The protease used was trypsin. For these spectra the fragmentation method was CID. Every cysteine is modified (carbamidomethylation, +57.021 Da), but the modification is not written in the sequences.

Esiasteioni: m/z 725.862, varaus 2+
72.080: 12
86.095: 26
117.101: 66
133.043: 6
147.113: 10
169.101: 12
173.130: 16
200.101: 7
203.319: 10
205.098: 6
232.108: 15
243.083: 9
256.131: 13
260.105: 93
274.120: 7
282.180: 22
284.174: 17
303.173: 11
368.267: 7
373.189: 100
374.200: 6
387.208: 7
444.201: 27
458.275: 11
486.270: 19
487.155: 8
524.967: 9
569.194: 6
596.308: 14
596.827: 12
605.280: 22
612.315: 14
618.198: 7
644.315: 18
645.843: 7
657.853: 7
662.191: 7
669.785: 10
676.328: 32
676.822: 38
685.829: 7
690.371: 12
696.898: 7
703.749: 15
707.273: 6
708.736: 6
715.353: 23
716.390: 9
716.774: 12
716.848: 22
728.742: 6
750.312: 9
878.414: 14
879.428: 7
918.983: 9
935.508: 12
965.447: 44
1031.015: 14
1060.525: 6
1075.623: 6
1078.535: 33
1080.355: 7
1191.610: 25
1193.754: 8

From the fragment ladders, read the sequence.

The 2+ precursor at m/z 725.862 corresponds to a neutral mass of 1449.709 Da.

y fragments, read from the C-terminus, starting with one water and one proton (19.018):
y1 147.113: +128.095 = K
y2 284.174: +137.061 = H
y3 444.201: +160.027 = C(+57.02)
y5 644.315: +200.114 = a gap (could be L/I + S, or T + V, in either order)
y6 715.353: +71.038 = A
y7 878.414: +163.061 = Y
y8 965.447: +87.033 = S
y9 1078.535: +113.088 = L/I
y10 1191.610: +113.075 = L/I
Whole peptide (MH+) minus the last y ion: 259.11 = a gap (could be C(+57.02) + V, or M + Q, in either order)

The b series is read from the N-terminus and starts from a proton (1.007):
b2 260.105: +259.098 = a gap (could be C(+57.02) + V, or M + Q, in either order)
b3 373.189: +113.084 = L/I
b4 486.270: +113.081 = L/I

From these steps alone: {259.098}LLSYA{200.114}CHK. Mass does not tell L from I, so L stands for either.

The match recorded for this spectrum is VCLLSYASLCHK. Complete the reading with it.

VC[Carbamidomethyl] accounts for the 259.098 gap (calc. 259.099).
SL accounts for the 200.114 gap (calc. 200.116).
The whole peptide comes to 1449.711 Da, against 1449.709 measured.

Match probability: 0.99
Identified fragments:
| m/z | ion |
|---|---|
| 72.08 | imm(V) |
| 86.10 | imm(L/I) |
| 133.04 | imm(C(cam)) |
| 147.11 | y1 |
| 232.11 | a2 |
| 260.11 | b2 |
| 274.12 | int CL |
| 284.17 | y2 |
| 373.19 | b3 |
| 444.20 | y3 |
| 458.28 | a4 |
| 486.27 | b4 |
| 596.31 | y10 2+ |
| 644.32 | y5 |
| 676.33 | y11 2+ |
| 715.35 | y6 |
| 716.85 | parent-H2O 2+ |
| 878.41 | y7 |
| 965.45 | y8 |
| 1060.53 | y9-H2O |
| 1078.54 | y9 |
| 1191.61 | y10 |